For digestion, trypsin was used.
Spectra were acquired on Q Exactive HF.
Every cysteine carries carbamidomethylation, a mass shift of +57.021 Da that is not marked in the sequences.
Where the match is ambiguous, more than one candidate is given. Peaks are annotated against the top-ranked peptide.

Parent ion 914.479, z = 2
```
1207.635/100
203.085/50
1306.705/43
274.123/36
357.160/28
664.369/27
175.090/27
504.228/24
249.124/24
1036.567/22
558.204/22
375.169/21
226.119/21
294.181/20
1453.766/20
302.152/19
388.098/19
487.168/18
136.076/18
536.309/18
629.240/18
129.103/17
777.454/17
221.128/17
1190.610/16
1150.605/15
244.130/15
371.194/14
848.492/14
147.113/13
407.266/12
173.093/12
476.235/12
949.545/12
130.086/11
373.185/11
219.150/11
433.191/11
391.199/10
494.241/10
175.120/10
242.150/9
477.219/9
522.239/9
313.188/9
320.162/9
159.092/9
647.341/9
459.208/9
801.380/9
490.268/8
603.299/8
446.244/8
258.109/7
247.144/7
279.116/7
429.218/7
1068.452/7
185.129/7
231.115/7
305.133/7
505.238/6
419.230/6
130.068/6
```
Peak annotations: 147.113 y1 | 294.181 y2 | 407.266 y3 | 536.309 y4 | 664.369 y5 | 777.454 y6 | 848.492 y7 | 949.545 y8 | 1036.567 y9 | 1150.605 y10 | 1207.635 y11 | 1306.705 y12 | 1453.766 y13 | 203.085 b2 | 274.123 b3 | 375.169 b4 | 522.239 b5 | 129.103 y1-18 | 130.086 y1-17 | 647.341 y5-17 | 1190.610 y11-17 | 357.160 b4-18 | 504.228 b5-18 | 603.299 b6-18 | 175.090 a2 | 494.241 a5 | 173.093 internal-AT | 185.129 internal-AI | 219.150 internal-FV-28 | 221.128 internal-TF-28 | 226.119 internal-AAT-18 | 231.115 internal-TF-18 | 242.150 internal-IQ | 244.130 internal-AAT | 247.144 internal-FV | 249.124 internal-TF | 258.109 internal-QE | 302.152 internal-ATF-18 | 313.188 internal-AIQ | 320.162 internal-ATF | 371.194 internal-IQE | 391.199 internal-AATF | 419.230 internal-ATFV
Possible identities:
* MAATFVGNSTAIQELFK (high)
PTMs: none; Calculated mass: 1826.9237 Da; Explained intensity: 78%; Bonds covered: 15 of 16; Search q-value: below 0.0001; Neutral mass: 1826.943 Da; Residues the ladder does not order: M1-A2